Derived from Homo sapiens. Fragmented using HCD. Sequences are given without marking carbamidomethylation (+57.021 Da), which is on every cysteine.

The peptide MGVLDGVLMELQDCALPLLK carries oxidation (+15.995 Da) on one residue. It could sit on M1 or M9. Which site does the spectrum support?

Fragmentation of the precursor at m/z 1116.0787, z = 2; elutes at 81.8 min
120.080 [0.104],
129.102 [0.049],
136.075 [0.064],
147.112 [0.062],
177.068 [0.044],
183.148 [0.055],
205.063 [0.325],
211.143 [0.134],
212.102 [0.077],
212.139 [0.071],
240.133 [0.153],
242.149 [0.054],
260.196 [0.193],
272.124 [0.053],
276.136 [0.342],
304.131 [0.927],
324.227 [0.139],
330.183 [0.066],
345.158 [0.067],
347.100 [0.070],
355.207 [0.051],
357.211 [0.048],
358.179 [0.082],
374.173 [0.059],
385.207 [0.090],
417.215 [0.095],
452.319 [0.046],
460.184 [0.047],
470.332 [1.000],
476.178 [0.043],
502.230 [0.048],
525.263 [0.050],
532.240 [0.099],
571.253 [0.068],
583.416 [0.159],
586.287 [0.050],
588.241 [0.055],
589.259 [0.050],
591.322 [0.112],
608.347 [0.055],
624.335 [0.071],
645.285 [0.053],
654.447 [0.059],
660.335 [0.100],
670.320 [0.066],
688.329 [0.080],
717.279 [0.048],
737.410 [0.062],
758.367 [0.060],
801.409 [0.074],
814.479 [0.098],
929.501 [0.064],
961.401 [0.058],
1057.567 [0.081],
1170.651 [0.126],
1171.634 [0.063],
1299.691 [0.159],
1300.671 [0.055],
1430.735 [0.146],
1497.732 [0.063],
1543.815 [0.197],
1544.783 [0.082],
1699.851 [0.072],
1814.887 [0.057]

M1 is the site: M(ox)GVLDGVLMELQDCALPLLK. Ion(s) b2 at 205.063, b3 at 304.131 and y13 at 1543.815: match for M1, no match for M9.

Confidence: 0.99
Marked peaks: 147.112 [y1], 260.196 [y2], 470.332 [y4], 583.416 [y5], 654.447 [y6], 814.479 [y7], 929.501 [y8], 1057.567 [y9], 1170.651 [y10], 1299.691 [y11], 1430.735 [y12], 1543.815 [y13], 205.063 [b2], 304.131 [b3], 417.215 [b4], 532.240 [b5], 589.259 [b6], 688.329 [b7], 801.409 [b8], 129.102 [y1-H2O], 452.319 [y4-H2O], 240.133 [b3-CH4SO], 525.263 [b6-CH4SO], 571.253 [b6-H2O], 624.335 [b7-CH4SO], 670.320 [b7-H2O], 177.068 [a2], 276.136 [a3], 660.335 [a7], 183.148 [LP-CO internal], 211.143 [LP internal], 242.149 [LQ internal], 272.124 [DGV internal], 324.227 [LPL internal], 345.158 [CAL internal], 347.100 [DCA internal], 374.173 [LME internal], 385.207 [GVLD internal], 460.184 [DCAL internal], 502.230 [MELQ internal]